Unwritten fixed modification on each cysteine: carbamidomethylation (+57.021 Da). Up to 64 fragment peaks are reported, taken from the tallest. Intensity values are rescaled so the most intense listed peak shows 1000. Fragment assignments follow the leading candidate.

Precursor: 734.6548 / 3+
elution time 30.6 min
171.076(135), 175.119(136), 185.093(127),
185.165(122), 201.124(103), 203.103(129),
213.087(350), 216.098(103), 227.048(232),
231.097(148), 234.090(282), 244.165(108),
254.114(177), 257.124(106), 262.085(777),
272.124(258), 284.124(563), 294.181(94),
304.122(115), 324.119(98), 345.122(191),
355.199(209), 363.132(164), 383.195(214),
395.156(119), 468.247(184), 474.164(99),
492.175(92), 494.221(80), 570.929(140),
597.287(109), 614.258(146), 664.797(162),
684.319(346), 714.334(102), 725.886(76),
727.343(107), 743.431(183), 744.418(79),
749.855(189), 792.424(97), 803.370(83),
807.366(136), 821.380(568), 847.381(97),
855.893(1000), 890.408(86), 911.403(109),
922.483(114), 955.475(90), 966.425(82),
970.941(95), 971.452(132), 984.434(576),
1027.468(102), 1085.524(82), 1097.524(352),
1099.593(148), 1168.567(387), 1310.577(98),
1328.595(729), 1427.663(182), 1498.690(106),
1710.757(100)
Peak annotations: 294.181 (y2) | 468.247 (y4) | 597.287 (y5) | 684.319 (y6) | 821.380 (y7) | 984.434 (y8) | 1097.524 (y9) | 1168.567 (y10) | 1328.595 (y11) | 664.797 (y11^2+) | 1427.663 (y12) | 714.334 (y12^2+) | 1498.690 (y13) | 749.855 (y13^2+) | 807.366 (y14^2+) | 855.893 (y15^2+) | 970.941 (y17^2+) | 262.085 (b2) | 363.132 (b3) | 492.175 (b4) | 803.370 (y7-H2O) | 966.425 (y8-H2O) | 1310.577 (y11-H2O) | 847.381 (y15-NH3^2+) | 911.403 (y16-H2O^2+) | 345.122 (b3-H2O) | 474.164 (b4-H2O) | 234.090 (a2) | 185.093 (internal PD-CO) | 203.103 (internal TE-CO) | 213.087 (internal PD) | 231.097 (internal TE) | 284.124 (internal PDA) | 614.258 (internal PDAVCA)
Rank 1: TCTEPDAVCALYHSESSFK, 0.99
Modifications: only the fixed ones; Chemical formula: C93H140N24O34S2; Explained intensity: 70%; Neutral mass: 2200.943 Da; Residues the ladder does not order: T1-C2, F18-K19

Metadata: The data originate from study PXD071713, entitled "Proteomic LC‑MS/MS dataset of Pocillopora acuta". The sample analysed here came from Pocillopora acuta. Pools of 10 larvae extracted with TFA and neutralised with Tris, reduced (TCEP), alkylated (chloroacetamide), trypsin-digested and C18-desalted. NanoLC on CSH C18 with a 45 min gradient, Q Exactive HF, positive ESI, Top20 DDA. Conditions of this sample: material: whole larvae (pool of 10); time: stage 4 settler. enzyme=trypsin. Measured on Q Exactive HF (HCD).